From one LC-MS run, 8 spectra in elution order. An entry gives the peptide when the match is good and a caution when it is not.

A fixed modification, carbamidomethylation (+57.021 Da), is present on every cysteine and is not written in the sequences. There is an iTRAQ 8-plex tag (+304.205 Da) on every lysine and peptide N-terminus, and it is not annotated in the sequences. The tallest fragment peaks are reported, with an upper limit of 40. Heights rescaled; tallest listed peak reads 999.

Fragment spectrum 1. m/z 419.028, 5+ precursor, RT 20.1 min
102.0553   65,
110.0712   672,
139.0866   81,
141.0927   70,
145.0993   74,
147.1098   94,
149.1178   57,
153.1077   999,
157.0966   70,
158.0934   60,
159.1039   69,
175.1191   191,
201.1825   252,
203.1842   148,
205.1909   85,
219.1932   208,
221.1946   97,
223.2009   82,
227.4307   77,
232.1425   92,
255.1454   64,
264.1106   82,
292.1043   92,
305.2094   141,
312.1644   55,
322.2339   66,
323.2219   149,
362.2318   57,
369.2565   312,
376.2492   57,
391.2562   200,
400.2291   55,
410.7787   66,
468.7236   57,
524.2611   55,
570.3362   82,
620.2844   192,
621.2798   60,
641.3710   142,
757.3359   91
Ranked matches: no reliable match

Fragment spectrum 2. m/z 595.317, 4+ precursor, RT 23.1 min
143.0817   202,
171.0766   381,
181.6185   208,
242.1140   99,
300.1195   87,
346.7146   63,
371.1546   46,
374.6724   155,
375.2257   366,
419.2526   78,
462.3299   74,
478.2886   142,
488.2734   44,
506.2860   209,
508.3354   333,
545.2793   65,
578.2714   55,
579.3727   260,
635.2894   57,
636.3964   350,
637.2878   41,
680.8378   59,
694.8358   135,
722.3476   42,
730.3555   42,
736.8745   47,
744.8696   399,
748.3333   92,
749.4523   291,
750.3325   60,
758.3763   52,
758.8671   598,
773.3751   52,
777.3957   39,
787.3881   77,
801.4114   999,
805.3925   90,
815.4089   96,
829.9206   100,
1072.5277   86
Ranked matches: no reliable match

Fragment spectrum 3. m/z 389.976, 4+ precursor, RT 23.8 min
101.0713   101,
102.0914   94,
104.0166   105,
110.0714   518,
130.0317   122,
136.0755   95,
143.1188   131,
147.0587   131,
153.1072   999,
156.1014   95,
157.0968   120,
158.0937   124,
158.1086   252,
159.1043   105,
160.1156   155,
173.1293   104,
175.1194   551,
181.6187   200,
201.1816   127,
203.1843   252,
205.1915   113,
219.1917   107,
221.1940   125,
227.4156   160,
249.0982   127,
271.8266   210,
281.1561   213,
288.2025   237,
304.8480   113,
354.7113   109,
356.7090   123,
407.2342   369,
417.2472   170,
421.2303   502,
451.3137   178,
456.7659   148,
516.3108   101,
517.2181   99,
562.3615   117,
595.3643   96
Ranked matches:
1. HRNEVTVELR: more likely than not
Fragment ions: 175.1194 y1, 110.0714 H immonium, 421.2303 b4^2, 288.2025 y2, 281.1561 b4^3, 417.2472 y3, 158.0937 y1-NH3, 356.7090 b3^2, 516.3108 y4

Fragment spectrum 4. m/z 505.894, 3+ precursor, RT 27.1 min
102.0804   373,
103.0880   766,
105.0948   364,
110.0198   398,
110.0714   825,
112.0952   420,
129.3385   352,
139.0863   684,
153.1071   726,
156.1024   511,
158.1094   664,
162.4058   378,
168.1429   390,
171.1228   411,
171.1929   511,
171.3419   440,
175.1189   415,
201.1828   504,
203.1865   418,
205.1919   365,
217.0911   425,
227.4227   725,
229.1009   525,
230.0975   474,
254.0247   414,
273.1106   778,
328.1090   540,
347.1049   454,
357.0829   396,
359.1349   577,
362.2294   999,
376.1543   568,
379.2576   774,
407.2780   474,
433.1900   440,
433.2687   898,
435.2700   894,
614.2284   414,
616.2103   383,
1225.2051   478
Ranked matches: unknown

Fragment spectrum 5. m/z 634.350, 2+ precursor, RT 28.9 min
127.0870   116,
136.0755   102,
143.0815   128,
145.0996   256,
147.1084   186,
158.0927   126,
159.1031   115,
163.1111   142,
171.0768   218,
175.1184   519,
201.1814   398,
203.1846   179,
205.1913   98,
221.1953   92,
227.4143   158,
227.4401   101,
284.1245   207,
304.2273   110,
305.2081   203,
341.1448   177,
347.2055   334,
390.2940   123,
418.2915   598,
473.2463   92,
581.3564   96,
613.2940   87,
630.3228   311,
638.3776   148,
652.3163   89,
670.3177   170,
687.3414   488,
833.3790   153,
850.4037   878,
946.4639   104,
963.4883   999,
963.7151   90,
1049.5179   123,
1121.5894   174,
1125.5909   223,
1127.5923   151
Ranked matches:
1. LYGPGETAR: more likely than not
Fragment ions: 850.4037 y8, 418.2915 b1, 175.1184 y1, 687.3414 y7, 347.2055 y3, 630.3228 y6, 284.1245 PGE internal, 341.1448 GPGE internal, 670.3177 y7-NH3, 833.3790 y8-NH3, 638.3776 b3, 158.0927 y1-NH3, 136.0755 Y immonium, 581.3564 b2, 613.2940 y6-NH3

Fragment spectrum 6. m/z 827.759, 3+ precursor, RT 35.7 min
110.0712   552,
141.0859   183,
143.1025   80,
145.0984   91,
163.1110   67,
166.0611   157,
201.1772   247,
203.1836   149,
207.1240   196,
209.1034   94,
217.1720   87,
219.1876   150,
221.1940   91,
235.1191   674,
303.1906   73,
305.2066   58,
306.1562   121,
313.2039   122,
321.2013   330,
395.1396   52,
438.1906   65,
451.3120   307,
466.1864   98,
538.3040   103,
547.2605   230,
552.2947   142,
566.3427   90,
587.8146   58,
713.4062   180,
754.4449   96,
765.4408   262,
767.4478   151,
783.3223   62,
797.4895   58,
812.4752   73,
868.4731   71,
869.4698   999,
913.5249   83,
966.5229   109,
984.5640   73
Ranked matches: no reliable match

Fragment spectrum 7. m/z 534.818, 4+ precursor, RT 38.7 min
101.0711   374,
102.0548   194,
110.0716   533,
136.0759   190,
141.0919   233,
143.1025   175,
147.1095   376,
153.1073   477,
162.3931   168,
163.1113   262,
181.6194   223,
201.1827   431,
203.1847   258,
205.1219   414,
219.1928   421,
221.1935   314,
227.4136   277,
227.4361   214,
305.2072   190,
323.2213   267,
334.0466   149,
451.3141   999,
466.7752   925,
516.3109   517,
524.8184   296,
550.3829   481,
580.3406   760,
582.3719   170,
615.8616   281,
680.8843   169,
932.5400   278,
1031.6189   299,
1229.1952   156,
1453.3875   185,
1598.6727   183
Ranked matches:
1. RTEGIAVQAENLVK: highly likely
Fragment ions: 451.3141 y1, 466.7752 b6^2, 580.3406 b8^2, 516.3109 b7^2, 550.3829 y2, 101.0711 Q immonium, 1031.6189 b7, 615.8616 b9^2, 932.5400 b6, 102.0548 E immonium

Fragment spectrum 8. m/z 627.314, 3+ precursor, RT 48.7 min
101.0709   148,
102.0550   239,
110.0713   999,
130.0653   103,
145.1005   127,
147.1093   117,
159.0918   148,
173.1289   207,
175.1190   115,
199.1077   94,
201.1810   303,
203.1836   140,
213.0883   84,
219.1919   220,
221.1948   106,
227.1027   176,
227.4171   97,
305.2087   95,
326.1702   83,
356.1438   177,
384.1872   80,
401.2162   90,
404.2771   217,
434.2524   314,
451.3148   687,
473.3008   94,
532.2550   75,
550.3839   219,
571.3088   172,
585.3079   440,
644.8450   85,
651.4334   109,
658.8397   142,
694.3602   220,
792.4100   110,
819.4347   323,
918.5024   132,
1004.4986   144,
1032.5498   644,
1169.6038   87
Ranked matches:
1. EWQQPDLFMPER: highly likely
Fragment ions: 434.2524 b1, 102.0550 E immonium, 101.0709 Q immonium, 159.0918 W immonium, 1004.4986 y8, 175.1190 y1, 792.4100 y6, 401.2162 y3, 384.1872 y3-NH3, 532.2550 y4

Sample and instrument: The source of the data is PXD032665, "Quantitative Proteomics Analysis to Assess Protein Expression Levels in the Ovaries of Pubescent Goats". Sample organism: Capra hircus. Conditions of this sample: strain: Anhui white goat; material: ovary; itraq mix: prepubertal and pubertal ovaries. Protein digestion was performed with trypsin. The data come from Q Exactive HF.